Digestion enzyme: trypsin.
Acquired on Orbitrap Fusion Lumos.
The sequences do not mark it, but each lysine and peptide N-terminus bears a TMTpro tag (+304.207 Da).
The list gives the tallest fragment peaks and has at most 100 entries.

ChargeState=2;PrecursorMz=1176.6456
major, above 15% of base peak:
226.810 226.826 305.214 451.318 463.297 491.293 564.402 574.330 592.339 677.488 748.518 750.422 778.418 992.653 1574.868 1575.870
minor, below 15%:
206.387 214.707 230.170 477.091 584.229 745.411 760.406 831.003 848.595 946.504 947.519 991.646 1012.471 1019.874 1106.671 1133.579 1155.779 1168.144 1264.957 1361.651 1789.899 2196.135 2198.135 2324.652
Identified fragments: y1 +K (451.318) | y2 +L (564.402) | y3 +L (677.488) | y4 +A (748.518) | y7 +GSV (991.646) | y8 +D (1106.671) | y13 (1574.868) | b1 +W (491.293) | b2 +T (592.339) | b3 +W (778.418) | b5 +PA (946.504) | b9 (1361.651) | b2-H2O (574.330) | b3-H2O (760.406) | a1 (463.297) | a3 (750.422) | int. PAGEND (584.229) | intact tag (305.214) | y13 iso1 (1575.870)
Candidates:
* WTWPAGENDGSVALLK [99%]
Chemical formula: C96[13C]14H168N22[15N]4O30; Theoretical neutral mass: 2351.2771 Da; Mass error: -0.2 ppm; Intensity explained: 65%; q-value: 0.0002; Observed mass: 2351.277 Da